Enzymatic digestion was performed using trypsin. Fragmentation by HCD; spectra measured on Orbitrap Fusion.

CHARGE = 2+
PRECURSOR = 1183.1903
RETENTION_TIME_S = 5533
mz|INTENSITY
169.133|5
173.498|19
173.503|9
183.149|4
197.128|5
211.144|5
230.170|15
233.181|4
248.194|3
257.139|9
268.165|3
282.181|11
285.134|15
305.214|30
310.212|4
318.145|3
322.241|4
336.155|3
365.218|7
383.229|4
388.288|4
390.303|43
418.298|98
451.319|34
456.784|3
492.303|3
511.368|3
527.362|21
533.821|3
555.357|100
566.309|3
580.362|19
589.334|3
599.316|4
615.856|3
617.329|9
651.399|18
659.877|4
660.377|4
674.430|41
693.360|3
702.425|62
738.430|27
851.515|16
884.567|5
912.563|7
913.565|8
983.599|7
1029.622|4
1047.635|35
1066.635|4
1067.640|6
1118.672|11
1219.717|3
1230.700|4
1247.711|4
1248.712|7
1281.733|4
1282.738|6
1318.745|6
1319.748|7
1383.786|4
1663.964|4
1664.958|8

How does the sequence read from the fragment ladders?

A neutral mass of 2364.366 Da follows from the precursor at m/z 1183.1903 with charge 2+.

y ladder from the C-terminus, baseline water + proton = 19.018:
y1 451.319: +432.301 = K(+304.21)
y2 580.362: +129.043 = E
y3 651.399: +71.037 = A
y4 738.430: +87.031 = S
y5 851.515: +113.085 = L/I
y7 1047.635: +196.120 = possibly P + V (order not shown)
y8 1118.672: +71.037 = A
y9 1281.733: +163.061 = Y
y(n) 1663.964: +382.231 = a gap of unknown composition
What is left from the last y ion to MH+: 701.41 = a gap of unknown composition

Stepping through the b ions from the N-terminus, beginning from a proton (1.007):
b1 418.298: +417.291 = L/I with the terminal +304.21
b2 555.357: +137.059 = H
b3 702.425: +147.068 = F
b5 912.563: +210.138 = possibly L/I + P (order not shown)
b6 983.599: +71.036 = A
b8 1247.711: +264.112 = possibly T + Y (order not shown)
b9 1318.745: +71.034 = A

Given the precursor mass, the b ion at 983.599 and the y ion at 1281.733 break bonds that are 101.05 apart: T

Result: [+304.2071]-LHF<210.138>ATYA<196.120>LSAEK[+304.2071], incomplete where a mass is shown. Mass does not tell L from I, so L stands for either.

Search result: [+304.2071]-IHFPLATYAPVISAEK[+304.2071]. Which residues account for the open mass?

The gap of 210.138 is PL, calculated 210.137.
The gap of 196.120 is PV, calculated 196.121.
Whole peptide: calculated 2364.370 Da, measured 2364.366.

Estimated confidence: high
Peak labels: {"internal PV-CO": 169.13, "internal PL-CO": 183.15, "internal PV": 197.13, "internal PL": 211.14, "internal HF-CO": 257.14, "internal APV": 268.17, "internal PLA": 282.18, "internal HF": 285.13, "whole tag": 305.21, "internal PVI": 310.21, "internal ATY-H2O": 318.15, "internal ATY": 336.16, "internal PLAT": 383.23, "a1": 390.30, "b1": 418.30, "y1": 451.32, "a2": 527.36, "b2": 555.36, "y2": 580.36, "internal PLATYA": 617.33, "y3": 651.40, "b9 2+": 659.88, "b9 2+ isotope": 660.38, "a3": 674.43, "b3": 702.43, "y4": 738.43, "y5": 851.52, "a5": 884.57, "b5": 912.56, "b6": 983.60, "y7-H2O": 1029.62, "y7": 1047.64, "b7-H2O": 1066.64, "y8": 1118.67, "a8": 1219.72, "b8": 1247.71, "y9": 1281.73, "b9": 1318.75, "b9 isotope": 1319.75, "y13": 1663.96}